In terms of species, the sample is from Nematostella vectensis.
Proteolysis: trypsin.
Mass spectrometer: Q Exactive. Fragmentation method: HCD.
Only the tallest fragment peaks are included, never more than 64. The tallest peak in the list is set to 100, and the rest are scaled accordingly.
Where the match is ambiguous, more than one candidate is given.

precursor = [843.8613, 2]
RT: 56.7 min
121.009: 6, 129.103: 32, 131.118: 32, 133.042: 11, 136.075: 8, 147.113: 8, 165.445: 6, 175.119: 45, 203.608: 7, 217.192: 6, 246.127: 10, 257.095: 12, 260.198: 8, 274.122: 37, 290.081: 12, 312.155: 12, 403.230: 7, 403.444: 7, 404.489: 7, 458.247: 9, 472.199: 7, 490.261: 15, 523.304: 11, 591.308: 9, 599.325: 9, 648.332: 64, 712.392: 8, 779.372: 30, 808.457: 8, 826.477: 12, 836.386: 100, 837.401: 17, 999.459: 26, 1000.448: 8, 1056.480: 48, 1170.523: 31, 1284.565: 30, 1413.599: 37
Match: IC(cam)ENNGYGMGTSVER
Estimated probability: 0.99
Formula: C67H107N21O26S2
Mass error: -3.4 ppm
Cleavages seen: 12 of 14
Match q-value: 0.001
Source protein: Pyruvate dehydrogenase E1 component subunit alpha (NEMVEDRAFT_v1g233533, A7SRY1)
Position in protein: 224-238
Species: Nematostella vectensis
Residues the ladder does not order: I1-C2, V13-E14
Identified fragments: y8 = 836.386 | y6 = 648.332 | y10 = 1056.480 | y1 = 175.119 | b2 = 274.122 | y13 = 1413.599 | y11 = 1170.523 | y12 = 1284.565 | y7 = 779.372 | y9 = 999.459 | y4 = 490.261 | internal C(cam)E = 290.081 | Imm-C(cam) = 133.042 | a2 = 246.127 | y5 = 591.308 | Imm-Y = 136.075 | y3 = 403.230